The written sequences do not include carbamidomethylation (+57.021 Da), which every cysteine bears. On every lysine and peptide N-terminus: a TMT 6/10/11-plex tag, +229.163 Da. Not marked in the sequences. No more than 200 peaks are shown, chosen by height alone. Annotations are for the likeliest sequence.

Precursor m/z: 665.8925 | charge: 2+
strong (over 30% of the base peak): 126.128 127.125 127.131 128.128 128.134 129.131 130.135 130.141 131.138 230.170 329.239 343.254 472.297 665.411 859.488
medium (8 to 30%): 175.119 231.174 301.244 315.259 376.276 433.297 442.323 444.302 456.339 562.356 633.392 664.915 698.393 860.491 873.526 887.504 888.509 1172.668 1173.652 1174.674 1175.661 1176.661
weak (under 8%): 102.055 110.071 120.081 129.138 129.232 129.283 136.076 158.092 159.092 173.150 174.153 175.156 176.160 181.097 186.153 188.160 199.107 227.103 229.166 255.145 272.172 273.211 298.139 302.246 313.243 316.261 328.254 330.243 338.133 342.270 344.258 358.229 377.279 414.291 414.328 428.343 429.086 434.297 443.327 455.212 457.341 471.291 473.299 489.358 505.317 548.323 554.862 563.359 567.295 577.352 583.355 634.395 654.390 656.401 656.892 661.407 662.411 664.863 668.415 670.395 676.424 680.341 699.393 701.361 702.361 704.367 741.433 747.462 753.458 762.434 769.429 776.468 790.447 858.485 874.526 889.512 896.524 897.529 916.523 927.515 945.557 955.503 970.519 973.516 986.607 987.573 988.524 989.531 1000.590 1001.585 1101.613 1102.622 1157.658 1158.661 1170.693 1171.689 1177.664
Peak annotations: 376.276: y_1, 562.356: y_2, 633.392: y_3, 762.434: y_4, 859.488: y_5, 988.524: y_6, 343.254: b_1, 472.297: b_2, 698.393: b_4, 769.429: b_5, 955.503: b_6, 970.519: y_6-18, 315.259: a_1, 444.302: a_2, 670.395: a_4, 741.433: a_5, 927.515: a_6, 656.892: precursor-18(2+), 298.139: internal-PEA, 102.055: immonium E, 159.092: immonium W, 230.170: tag ion, 126.128: reporter, 127.125: reporter, 127.131: reporter, 128.128: reporter, 128.134: reporter, 129.131: reporter, 129.138: reporter, 130.135: reporter, 130.141: reporter, 131.138: reporter, 231.174: tag ion+i, 316.261: a_1+i, 344.258: b_1+i, 377.279: y_1+i, 473.299: b_2+i, 563.359: y_2+i, 634.395: y_3+i, 699.393: b_4+i, 860.491: y_5+i, 989.531: y_6+i
Plausible peptides:
1. LEPEAWK - secure
Modified residues: only the fixed ones | Chemical formula: C57[13C]8H101N11[15N]2O16 | Monoisotopic mass: 1329.7698 Da | Explained intensity: 65% | From protein: Phosphatidylinositol transfer protein alpha isoform (Pitpna, P16446) | Species: Rattus norvegicus | Neutral mass: 1329.770 Da | Residues whose order the peaks leave open: none

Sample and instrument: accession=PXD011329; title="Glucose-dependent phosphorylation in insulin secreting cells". The sample comes from Rattus norvegicus. Conditions of this sample: strain: INS-1E; material: cell lysate; medium: Krebs-Ringer bicarbonate HEPES buffer; multiplexed conditions: high glucose 16.7 mM and low glucose 2.5 mM at 5, 30 and 60 min. Enzyme: trypsin. Measured on LTQ Orbitrap Elite.